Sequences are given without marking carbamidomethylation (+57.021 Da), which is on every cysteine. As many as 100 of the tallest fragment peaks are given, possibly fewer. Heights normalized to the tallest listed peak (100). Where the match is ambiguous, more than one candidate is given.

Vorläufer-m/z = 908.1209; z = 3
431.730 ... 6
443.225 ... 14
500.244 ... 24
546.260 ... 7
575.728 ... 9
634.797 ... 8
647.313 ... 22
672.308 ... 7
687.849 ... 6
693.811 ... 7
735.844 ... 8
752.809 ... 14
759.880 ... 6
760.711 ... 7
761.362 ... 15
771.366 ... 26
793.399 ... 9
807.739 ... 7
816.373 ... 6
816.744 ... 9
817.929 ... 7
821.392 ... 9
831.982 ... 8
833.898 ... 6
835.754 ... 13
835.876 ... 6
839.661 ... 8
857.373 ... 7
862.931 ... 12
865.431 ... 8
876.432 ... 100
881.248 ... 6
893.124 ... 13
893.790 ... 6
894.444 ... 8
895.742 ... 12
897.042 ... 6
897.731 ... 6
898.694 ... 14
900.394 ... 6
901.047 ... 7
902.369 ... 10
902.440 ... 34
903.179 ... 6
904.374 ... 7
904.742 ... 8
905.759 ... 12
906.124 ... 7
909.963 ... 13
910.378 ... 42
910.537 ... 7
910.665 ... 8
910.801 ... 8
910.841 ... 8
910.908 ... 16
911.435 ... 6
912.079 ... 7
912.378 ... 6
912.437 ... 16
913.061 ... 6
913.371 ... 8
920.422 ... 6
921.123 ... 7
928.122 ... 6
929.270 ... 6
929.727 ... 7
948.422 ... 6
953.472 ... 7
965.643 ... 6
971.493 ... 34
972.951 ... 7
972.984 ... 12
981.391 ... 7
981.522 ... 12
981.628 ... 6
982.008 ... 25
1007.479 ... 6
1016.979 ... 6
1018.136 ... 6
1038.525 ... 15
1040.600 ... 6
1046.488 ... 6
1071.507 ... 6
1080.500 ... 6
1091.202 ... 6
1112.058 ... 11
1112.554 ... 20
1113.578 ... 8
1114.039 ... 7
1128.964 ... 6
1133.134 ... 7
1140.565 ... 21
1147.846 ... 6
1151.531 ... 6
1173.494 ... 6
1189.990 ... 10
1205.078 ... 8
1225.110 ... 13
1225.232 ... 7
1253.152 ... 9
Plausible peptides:
* FEAAHGEIKETEQAPIPLNFGPAGQA (90%)
PTMs: none
Theoretical neutral mass: 2721.3398 Da
Precursor error: +0.4 ppm
Intensity explained: 35%
Cleavages seen: 7 of 25
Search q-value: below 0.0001
Matched peaks: {"443.225": "y5", "500.244": "y6", "647.313": "y7", "735.844": "b13^2+", "761.362": "y8", "771.366": "b14^2+", "876.432": "b16^2+", "902.440": "p-NH3^3+", "971.493": "y10", "972.984": "b18-NH3^2+", "982.008": "y19-H2O^2+", "1038.525": "b19^2+", "1112.058": "b20^2+", "1112.554": "b20^2+ isotope", "1140.565": "b21^2+"}

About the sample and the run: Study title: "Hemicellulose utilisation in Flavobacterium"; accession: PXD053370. Taxonomy: Flavobacterium sp. F52. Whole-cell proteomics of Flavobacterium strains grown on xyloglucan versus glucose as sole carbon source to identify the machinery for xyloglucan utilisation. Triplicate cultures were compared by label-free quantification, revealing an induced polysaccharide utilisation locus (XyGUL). The sample: strain: DSM2064 (UW101); material: whole cells; medium: minimal A medium with xyloglucan. The proteins were cleaved with trypsin. Measured on Orbitrap Fusion.